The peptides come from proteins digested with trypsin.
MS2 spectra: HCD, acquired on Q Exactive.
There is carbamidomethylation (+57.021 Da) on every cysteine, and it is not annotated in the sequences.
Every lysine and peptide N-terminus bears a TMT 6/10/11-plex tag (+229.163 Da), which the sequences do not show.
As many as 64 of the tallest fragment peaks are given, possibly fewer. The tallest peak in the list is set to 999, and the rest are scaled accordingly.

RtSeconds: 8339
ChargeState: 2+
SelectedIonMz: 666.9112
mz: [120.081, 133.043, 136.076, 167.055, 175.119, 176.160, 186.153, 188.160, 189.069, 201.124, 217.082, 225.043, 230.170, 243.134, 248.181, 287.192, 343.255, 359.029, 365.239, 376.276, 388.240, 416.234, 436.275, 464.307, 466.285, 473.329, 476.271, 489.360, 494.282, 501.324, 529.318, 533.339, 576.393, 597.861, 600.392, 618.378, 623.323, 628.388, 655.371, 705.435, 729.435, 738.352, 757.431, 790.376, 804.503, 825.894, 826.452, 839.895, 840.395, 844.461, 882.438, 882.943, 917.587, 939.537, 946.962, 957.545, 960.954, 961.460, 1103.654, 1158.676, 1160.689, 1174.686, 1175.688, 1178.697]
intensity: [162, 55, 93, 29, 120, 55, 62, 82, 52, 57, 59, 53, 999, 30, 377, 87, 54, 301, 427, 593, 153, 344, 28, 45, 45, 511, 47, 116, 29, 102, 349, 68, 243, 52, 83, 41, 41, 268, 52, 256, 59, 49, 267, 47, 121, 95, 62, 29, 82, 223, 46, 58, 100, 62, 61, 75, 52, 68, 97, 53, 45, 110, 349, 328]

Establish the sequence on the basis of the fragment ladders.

The precursor at m/z 666.9112 with charge 2+ has a neutral mass of 1331.808 Da.

y series, reading in from the C-terminus, initial value water plus a proton (19.018):
y1 376.276: +357.258 = K(+229.16)
y2 489.360: +113.084 = L/I
y3 576.393: +87.033 = S
y4 705.435: +129.042 = E
y5 804.503: +99.068 = V
y6 917.587: +113.084 = L/I
The gap from the last y ion to the whole peptide (MH+) is 415.23, which corresponds to a gap consistent with W, or A + D, or E + G, after taking off the terminal +229.16

b series | from N-terminus | start H+ (1.007):
b1 287.192: +286.185 = G with the terminal +229.16
b2 416.234: +129.042 = E
b3 529.318: +113.084 = L/I
b4 628.388: +99.070 = V
b5 757.431: +129.043 = E
b6 844.461: +87.030 = S
b7 957.545: +113.084 = L/I
Last b ion to whole peptide (MH+, less water): 357.26 = K(+229.16)

The peptide that matches is GELVESLK, with a calculated mass of 1331.807 Da. The masses do not tell L from I, so that choice is not read from the ladders.

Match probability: 99%
Ions assigned:
ion	m/z
cleaved tag	230.170
b1	287.192
y1	376.276
a2	388.240
b2	416.234
y2	489.360
a3	501.324
b3	529.318
y3	576.393
a4	600.392
b4	628.388
y4	705.435
a5	729.435
b5	757.431
y5	804.503
b6-18	826.452
b6	844.461
y6	917.587
b7-18	939.537
b7	957.545